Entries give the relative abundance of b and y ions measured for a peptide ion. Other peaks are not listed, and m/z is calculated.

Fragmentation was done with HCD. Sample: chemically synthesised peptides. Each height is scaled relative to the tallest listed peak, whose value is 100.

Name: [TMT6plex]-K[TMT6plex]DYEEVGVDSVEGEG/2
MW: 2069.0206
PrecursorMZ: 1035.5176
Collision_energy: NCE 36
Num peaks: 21
205.082 1 y2
262.103 2 y3
391.146 2 y4
587.428 7 b1
640.350 75 b7^2+
689.885 27 b8^2+
702.455 18 b2
747.398 100 b9^2+
790.914 46 b10^2+
840.448 5 b11^2+
865.518 4 b3
904.970 7 b12^2+
933.480 3 b13^2+
994.561 10 b4
998.002 1 b14^2+
1123.604 18 b5
1222.672 9 b6
1279.693 10 b7
1378.762 3 b8
1493.789 5 b9
1580.821 2 b10

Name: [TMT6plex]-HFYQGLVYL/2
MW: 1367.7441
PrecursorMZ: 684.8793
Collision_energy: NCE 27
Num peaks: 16
295.165 42 y2
367.229 2 b1
394.234 3 y3
403.213 8 b4^2+
431.724 88 b5^2+
488.266 100 b6^2+
514.298 4 b2
537.800 42 b7^2+
564.339 4 y5
619.332 4 b8^2+
677.361 6 b3
805.419 6 b4
862.441 11 b5
975.525 27 b6
1074.593 36 b7
1237.657 1 b8

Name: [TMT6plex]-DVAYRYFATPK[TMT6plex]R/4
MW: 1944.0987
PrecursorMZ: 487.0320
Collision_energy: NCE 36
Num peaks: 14
175.119 62 y1
345.197 62 b1
401.261 25 y5^2+
417.737 38 b5^2+
444.266 38 b2
474.795 50 y6^2+
499.269 12 b6^2+
515.303 50 b3
534.310 100 y11^3+
556.327 75 y7^2+
572.803 25 b7^2+
591.003 62 b11^3+
608.322 38 b8^2+
658.845 12 b9^2+

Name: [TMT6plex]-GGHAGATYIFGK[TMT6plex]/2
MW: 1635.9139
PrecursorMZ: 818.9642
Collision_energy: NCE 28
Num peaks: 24
344.213 27 b2
376.276 30 y1
433.297 76 y2
481.272 92 b3
529.285 10 b9^2+
552.309 87 b4
580.366 100 y3
609.331 24 b5
647.361 19 y10^2+
675.872 14 y11^2+
680.368 45 b6
693.450 48 y4
781.415 37 b7
856.513 31 y5
944.479 41 b8
957.561 55 y6
1028.598 24 y7
1057.563 63 b9
1085.619 84 y8
1156.656 59 y9
1204.631 44 b10
1261.653 17 b11
1293.715 13 y10
1350.737 12 y11

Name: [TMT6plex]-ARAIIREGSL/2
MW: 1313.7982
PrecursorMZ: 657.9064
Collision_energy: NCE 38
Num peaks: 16
132.102 17 y1
219.134 30 y2
276.155 7 y3
301.207 25 b1
377.760 7 b5^2+
455.811 67 b6^2+
457.308 33 b2
507.806 10 y9^2+
520.332 46 b7^2+
548.843 24 b8^2+
561.299 17 y5
592.359 100 b9^2+
674.383 20 y6
754.514 16 b5
787.467 16 y7
858.504 61 y8

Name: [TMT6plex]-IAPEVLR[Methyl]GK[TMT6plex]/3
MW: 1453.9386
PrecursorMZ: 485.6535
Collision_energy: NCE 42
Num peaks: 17
302.211 3 y3^2+
343.254 57 b1
358.753 3 y4^2+
376.276 17 y1
408.287 20 y5^2+
414.291 88 b2
433.297 100 y2
511.344 1 b3
511.832 1 b7^2+
521.335 20 y7^2+
556.853 24 y8^2+
640.387 72 b4
716.498 1 y4
739.455 21 b5
852.539 3 b6
1041.662 7 y7
1112.699 4 y8

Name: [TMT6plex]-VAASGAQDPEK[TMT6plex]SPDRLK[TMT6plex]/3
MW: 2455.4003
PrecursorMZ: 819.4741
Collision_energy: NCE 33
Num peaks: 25
323.234 5 y3^2+
329.239 7 b1
376.276 2 y1
400.276 4 b2
471.313 4 b3
558.345 3 b4
615.366 1 b5
645.461 5 y3
651.419 8 y7^2+
686.403 2 b6
756.925 1 b11^2+
764.467 100 y9^2+
800.441 1 b12^2+
814.462 6 b7
821.980 1 y10^2+
857.541 2 y5
906.481 4 b14^2+
929.489 41 b8
944.573 1 y6
950.039 2 y13^2+
993.555 4 y14^2+
1029.073 3 y15^2+
1064.592 9 y16^2+
1155.584 2 b10
1527.926 2 y9

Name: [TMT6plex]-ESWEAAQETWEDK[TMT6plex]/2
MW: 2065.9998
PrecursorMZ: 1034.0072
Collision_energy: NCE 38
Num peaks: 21
359.213 47 b1
376.276 100 y1
446.245 43 b2
491.303 28 y2
620.345 21 y3
632.324 23 b3
761.367 55 b4
806.425 17 y4
832.404 35 b5
903.441 24 b6
907.472 17 y5
1031.500 14 b7
1036.515 9 y6
1160.542 11 b8
1164.573 5 y7
1235.611 7 y8
1261.590 5 b9
1306.648 5 y9
1435.690 3 y10
1576.712 2 b11
1691.739 2 b12

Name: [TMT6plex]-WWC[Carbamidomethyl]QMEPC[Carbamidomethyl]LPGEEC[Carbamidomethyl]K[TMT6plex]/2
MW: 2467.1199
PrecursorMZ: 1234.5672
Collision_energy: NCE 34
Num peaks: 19
376.276 18 y1
416.250 41 b1
536.306 23 y2
602.329 22 b2
665.349 19 y3
762.359 15 b3
794.392 5 y4
851.413 6 y5
890.418 33 b4
948.466 100 y6
1021.459 25 b5
1061.550 10 y7
1150.501 60 b6
1221.581 3 y8
1318.633 52 y9
1407.585 8 b8
1447.676 6 y10
1520.669 7 b9
1578.716 3 y11

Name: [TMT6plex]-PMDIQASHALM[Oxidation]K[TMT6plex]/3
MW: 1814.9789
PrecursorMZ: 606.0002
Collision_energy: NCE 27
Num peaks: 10
422.749 50 y5^2+
523.311 25 y2
555.284 75 b8^2+
573.290 50 b3
590.803 100 b9^2+
622.355 25 y9^2+
636.395 50 y3
647.345 50 b10^2+
707.432 50 y4
972.502 25 b7

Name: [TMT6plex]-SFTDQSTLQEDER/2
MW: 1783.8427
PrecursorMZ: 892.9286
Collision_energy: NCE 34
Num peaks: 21
175.119 23 y1
304.162 100 y2
317.202 20 b1
419.188 10 y3
464.271 13 b2
548.231 3 y4
565.318 10 b3
680.345 53 b4
789.374 3 y6
808.404 10 b5
895.436 10 b6
977.453 3 y8
996.484 17 b7
1105.512 33 y9
1109.568 7 b8
1220.539 3 y10
1237.626 10 b9
1321.587 10 y11
1468.655 10 y12
1481.696 23 b11
1610.738 3 b12